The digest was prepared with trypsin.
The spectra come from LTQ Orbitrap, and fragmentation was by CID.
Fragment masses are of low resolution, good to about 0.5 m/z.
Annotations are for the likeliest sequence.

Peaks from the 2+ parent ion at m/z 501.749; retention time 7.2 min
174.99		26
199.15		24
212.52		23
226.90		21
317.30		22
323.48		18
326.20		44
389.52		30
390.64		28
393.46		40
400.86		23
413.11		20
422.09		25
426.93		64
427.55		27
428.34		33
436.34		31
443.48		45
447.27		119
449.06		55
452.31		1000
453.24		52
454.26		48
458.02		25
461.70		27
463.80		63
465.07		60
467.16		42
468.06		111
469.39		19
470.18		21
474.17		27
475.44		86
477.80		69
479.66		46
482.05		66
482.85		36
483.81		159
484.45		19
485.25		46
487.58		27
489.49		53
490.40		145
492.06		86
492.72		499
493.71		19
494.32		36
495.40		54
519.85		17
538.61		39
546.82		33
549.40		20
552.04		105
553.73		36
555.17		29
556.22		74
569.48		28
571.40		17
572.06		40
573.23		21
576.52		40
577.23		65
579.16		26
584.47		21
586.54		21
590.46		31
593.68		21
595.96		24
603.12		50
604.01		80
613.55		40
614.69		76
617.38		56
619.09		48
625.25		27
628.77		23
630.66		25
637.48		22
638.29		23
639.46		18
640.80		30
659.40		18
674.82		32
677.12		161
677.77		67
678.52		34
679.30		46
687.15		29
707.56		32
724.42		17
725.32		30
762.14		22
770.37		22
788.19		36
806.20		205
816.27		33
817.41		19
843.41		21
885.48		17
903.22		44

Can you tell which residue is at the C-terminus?
Arginine (R).

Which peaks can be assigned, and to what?
174.99 [y_1]; 447.27 [y_4]; 677.12 [y_6]; 806.20 [y_7]; 452.31 [y_8^2+]; 326.20 [b_3]; 556.22 [b_5]; 625.25 [b_6-H2O]; 492.72 [parent-H2O^2+]

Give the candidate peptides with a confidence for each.
VPETESQGR
Confidence: secure

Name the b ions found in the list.
b3 and b5.